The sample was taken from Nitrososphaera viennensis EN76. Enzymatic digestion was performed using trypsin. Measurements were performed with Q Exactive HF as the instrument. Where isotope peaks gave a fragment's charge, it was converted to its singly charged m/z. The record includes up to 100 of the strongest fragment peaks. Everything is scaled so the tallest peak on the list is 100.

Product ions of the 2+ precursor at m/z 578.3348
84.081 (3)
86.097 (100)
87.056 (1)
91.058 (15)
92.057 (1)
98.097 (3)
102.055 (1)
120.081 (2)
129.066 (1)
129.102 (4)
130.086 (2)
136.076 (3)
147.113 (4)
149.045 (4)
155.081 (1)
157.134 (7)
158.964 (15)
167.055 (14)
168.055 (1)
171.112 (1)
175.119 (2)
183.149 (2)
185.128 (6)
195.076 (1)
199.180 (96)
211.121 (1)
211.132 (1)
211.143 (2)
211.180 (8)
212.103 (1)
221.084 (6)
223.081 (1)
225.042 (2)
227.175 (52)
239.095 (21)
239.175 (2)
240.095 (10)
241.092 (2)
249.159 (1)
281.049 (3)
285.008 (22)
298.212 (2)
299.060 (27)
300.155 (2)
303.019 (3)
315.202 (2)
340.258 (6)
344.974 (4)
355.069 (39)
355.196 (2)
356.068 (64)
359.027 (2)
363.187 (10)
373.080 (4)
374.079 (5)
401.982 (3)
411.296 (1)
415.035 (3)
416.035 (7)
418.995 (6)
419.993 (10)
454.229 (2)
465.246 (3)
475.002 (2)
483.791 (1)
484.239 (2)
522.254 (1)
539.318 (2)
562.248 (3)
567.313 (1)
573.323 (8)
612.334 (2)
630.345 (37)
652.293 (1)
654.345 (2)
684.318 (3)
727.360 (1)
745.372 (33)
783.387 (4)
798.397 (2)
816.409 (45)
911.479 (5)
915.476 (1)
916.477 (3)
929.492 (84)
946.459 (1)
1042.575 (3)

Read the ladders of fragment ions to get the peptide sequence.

Precursor neutral mass is 1154.655 Da (m/z 578.3348, charge state 2+).

From the C-terminus, the y series, with water plus one proton (19.018) as its origin:
y1 147.113: +128.095 = K
y3 363.187: +216.074 = perhaps C + L/I, or D + T, or E + S (order unknown)
y5 573.323: +210.136 = perhaps L/I + P (order unknown)
y6 630.345: +57.022 = G
y7 745.372: +115.027 = D
y8 816.409: +71.037 = A
y9 929.492: +113.083 = L/I
y10 1042.575: +113.083 = L/I
MH+ minus the last y ion: 113.09 = L/I

From the N-terminus, the b series, with one proton (1.007) as its origin:
b2 227.175: +226.168 = tentatively L/I + L/I
b3 340.258: +113.083 = L/I
b4 411.296: +71.038 = A

These steps get as far as LLLADG[gap 210.136][gap 216.074]K, leaving the gaps open. Each L may be isoleucine.

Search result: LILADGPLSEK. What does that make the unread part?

PL weighs 210.137, for the gap of 210.136.
SE weighs 216.075, for the gap of 216.074.
Peptide mass: 1154.655 Da (calculated).

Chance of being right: 0.99
Matched peaks: 147.113 y1; 363.187 y3; 573.323 y5; 630.345 y6; 745.372 y7; 816.409 y8; 929.492 y9; 465.246 y9++; 1042.575 y10; 227.175 b2; 340.258 b3; 411.296 b4; 129.102 y1-H2O; 130.086 y1-NH3; 612.334 y6-H2O; 727.360 y7-H2O; 798.397 y8-H2O; 911.479 y9-H2O; 199.180 a2; 155.081 internal GP; 157.134 internal LA-CO; 183.149 internal PL-CO; 185.128 internal LA; 211.143 internal PL; 298.212 internal ILA; 300.155 internal LAD; 355.196 internal GPLS; 84.081 Imm-K-NH3; 86.097 Imm-L/I; 102.055 Imm-E